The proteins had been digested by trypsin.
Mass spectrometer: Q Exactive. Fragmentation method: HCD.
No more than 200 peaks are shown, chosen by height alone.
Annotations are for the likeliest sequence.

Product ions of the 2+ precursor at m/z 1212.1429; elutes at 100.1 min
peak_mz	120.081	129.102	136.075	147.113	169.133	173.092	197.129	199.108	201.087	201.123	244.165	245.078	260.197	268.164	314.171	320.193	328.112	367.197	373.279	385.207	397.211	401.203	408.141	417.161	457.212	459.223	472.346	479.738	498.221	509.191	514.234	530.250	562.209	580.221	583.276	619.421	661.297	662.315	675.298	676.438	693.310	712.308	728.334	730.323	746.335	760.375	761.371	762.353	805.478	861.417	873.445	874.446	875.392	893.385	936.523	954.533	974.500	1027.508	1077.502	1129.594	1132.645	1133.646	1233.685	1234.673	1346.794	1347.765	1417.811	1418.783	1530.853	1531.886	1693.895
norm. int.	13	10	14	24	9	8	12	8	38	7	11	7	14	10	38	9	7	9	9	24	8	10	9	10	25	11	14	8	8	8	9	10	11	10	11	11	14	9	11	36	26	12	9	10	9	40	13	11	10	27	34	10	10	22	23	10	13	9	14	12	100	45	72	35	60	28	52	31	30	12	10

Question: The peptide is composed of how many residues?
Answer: 22 amino acid residues.

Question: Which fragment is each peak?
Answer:
147.11  y1
260.20  y2
373.28  y3
472.35  y4
619.42  y5
676.44  y6
805.48  y7
936.52  y8
1132.65  y10
1233.69  y11
1417.81  y13
201.09  b2
314.17  b3
385.21  b4
730.32  b7
893.39  b8
1077.50  b10
129.10  y1-H2O
367.20  b4-H2O
583.28  b6-H2O
712.31  b7-H2O
173.09  a2
169.13  PV-CO internal
197.13  PV internal
199.11  TP internal
245.08  DE internal
401.20  LATD internal
408.14  DEY internal
417.16  ATDE internal
457.21  PVME internal
514.23  PVMEG internal
661.30  PVMEGF internal
120.08  immonium F
136.08  immonium Y
1133.65  y10 M+1

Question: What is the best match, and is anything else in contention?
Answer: AELATDEYLALTPVMEGFVILK (99%)

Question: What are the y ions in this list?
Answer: y1, y2, y3, y4, y5, y6, y7, y8, y10, y11 and y13.

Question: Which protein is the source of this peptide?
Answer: 26S proteasome non-ATPase regulatory subunit 2 (Rpn1, Q9VW54), residues 891 to 912.